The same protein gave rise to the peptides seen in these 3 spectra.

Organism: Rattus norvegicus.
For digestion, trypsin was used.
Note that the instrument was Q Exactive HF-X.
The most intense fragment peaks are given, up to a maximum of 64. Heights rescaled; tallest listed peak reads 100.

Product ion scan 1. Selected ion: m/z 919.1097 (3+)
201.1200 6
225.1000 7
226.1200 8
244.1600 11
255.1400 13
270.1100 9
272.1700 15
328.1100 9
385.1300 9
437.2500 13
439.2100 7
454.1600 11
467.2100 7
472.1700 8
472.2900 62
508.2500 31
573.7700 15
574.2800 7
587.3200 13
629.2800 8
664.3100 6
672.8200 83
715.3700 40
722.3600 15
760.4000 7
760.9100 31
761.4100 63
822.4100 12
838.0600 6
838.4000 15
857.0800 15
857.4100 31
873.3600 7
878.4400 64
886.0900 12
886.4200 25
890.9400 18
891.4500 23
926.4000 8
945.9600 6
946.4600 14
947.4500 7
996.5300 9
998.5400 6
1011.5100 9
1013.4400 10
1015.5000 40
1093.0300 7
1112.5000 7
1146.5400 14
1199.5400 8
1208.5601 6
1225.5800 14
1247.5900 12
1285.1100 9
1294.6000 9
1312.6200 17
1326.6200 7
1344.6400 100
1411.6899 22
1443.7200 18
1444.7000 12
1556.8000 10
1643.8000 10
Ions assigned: internal HS (225.1000), b(3)-H2O (226.1200), internal GPD (270.1100), y(2) (272.1700), internal HSIV (437.2500), internal PTMH (467.2100), y(4) (472.2900), y(8)++ (508.2500), y(9)++ (573.7700), y(5) (587.3200), y(11)-NH3++ (664.3100), y(11)++ (672.8200), y(6) (715.3700), y(12)++ (722.3600), y(14)++ (822.4100), y(22)+++ (857.0800), y(22)+++ isotope (857.4100), y(7) (878.4400), y(23)+++ (886.0900), y(23)+++ isotope (886.4200), y(15)++ (890.9400), y(16)-H2O++ (945.9600), y(16)-NH3++ (946.4600), y(17)++ (1011.5100), y(8) (1015.5000), y(18)++ (1093.0300), b(10) (1112.5000), y(9) (1146.5400), b(11) (1199.5400), y(10) (1247.5900), y(22)++ (1285.1100), b(12)-H2O (1294.6000), b(12) (1312.6200), y(11)-H2O (1326.6200), y(11) (1344.6400), b(13) (1411.6899), y(12) (1443.7200), y(13) (1556.8000), y(14) (1643.8000)
Call: VSGPDDYLQHSIVPTMHYQDSLPR, probability 99%

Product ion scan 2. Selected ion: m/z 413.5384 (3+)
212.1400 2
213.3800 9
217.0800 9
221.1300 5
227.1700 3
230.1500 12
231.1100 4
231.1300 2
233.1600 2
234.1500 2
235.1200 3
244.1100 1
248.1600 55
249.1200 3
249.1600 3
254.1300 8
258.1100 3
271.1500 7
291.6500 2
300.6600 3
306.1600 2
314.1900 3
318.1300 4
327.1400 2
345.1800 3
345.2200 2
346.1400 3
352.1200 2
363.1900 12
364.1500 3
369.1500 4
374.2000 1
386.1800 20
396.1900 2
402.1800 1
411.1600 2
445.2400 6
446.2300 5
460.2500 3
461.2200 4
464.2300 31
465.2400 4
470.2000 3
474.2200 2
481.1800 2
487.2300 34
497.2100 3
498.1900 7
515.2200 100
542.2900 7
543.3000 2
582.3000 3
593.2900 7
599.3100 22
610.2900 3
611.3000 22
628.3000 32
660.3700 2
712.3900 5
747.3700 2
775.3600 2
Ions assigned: internal TD (217.0800), y(2)-H2O (230.1500), internal FT-H2O (231.1100), y(2)-NH3 (231.1300), y(2) (248.1600), internal FT (249.1200), b(4)++ (258.1100), b(2) (271.1500), y(5)++ (306.1600), internal TDT (318.1300), y(3)-H2O (345.1800), internal FTD-H2O (346.1400), y(3) (363.1900), internal FTD (364.1500), b(3)-NH3 (369.1500), b(3) (386.1800), y(4)-H2O (446.2300), y(4) (464.2300), b(8)-H2O++ (487.2300), b(4)-H2O (497.2100), b(4)-NH3 (498.1900), b(4) (515.2200), y(5)-H2O (593.2900), b(5)-H2O (610.2900), y(5) (611.3000), b(5) (628.3000), a(6) (747.3700), b(6) (775.3600)
Call: NRDELFTDTK, probability 99%

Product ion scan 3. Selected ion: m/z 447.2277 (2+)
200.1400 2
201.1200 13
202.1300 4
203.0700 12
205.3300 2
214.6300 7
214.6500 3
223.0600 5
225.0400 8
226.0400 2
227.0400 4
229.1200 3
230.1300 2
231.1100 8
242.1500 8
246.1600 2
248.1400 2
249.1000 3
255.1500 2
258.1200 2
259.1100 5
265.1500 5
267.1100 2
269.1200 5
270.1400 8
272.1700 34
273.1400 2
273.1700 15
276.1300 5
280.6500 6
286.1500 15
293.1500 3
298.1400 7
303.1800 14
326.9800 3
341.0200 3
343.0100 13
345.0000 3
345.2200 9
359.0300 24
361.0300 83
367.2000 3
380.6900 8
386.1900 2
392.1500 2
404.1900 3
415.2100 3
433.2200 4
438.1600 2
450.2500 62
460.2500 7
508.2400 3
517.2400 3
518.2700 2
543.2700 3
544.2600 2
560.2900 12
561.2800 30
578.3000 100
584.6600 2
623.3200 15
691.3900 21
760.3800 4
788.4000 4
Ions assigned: b(2) (203.0700), internal IQ (242.1500), y(2)-NH3 (286.1500), b(3)-H2O (298.1400), y(2) (303.1800), y(3)-NH3 (433.2200), y(3) (450.2500), y(4)-NH3 (561.2800), y(4) (578.3000), y(5) (691.3900)
Call: DSIQFQR, probability 95%

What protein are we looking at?
Carnitine O-palmitoyltransferase 2, mitochondrial (Cpt2, P18886).

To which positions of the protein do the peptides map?
VSGPDDYLQHSIVPTMHYQDSLPR (28-51), NRDELFTDTK (230-239), DSIQFQR (444-450).

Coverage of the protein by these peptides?
covered=41; length=658 residues; coverage=6%